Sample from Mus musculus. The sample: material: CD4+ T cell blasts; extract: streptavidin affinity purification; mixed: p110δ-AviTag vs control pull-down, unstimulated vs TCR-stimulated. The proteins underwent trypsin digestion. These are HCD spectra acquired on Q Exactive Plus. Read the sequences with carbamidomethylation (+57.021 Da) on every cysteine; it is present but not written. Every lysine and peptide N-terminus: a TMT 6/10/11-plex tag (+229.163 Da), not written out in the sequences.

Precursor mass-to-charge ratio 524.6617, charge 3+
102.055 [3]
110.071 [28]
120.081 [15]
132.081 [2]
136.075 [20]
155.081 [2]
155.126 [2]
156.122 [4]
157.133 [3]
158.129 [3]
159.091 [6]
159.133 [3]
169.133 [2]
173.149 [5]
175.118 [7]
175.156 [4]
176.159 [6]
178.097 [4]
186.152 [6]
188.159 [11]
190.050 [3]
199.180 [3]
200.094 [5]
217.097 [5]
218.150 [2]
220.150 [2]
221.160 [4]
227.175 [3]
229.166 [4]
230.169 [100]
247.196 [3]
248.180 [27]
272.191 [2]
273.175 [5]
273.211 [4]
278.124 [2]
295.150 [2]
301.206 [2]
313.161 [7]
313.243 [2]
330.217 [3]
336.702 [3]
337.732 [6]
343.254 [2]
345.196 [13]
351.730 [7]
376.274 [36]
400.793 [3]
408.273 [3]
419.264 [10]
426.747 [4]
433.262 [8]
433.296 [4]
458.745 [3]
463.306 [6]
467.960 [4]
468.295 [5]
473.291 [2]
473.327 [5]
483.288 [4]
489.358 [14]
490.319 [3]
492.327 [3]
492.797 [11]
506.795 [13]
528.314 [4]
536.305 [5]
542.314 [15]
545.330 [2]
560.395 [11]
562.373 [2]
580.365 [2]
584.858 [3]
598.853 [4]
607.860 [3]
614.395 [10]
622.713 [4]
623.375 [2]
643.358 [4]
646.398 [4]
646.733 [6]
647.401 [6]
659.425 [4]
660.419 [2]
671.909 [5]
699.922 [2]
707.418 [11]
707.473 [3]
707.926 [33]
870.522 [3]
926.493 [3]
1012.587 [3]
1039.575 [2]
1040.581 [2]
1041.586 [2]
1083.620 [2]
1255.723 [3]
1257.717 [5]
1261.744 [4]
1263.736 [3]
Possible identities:
1. DKYFAIK, secure, 99%
Mods: only the fixed ones; Formula: C67[13C]12H125N12[15N]3O17; Precursor error: -3.7 ppm; Intensity explained: 41%; Backbone bonds with an ion: 6 of 6; Residues the ladder does not order: none
Peaks accounted for: 120.081: immonium F; 136.075: immonium Y; 230.169: tag ion; 272.191: y3-17^2; 345.196: b1; 351.730: b2^2; 376.274: y1; 433.262: b3^2; 489.358: y2; 506.795: b4^2; 542.314: b5^2; 560.395: y3; 598.853: b6^2; 614.395: y6^2; 870.522: y5; 1012.587: b4; 1083.620: b5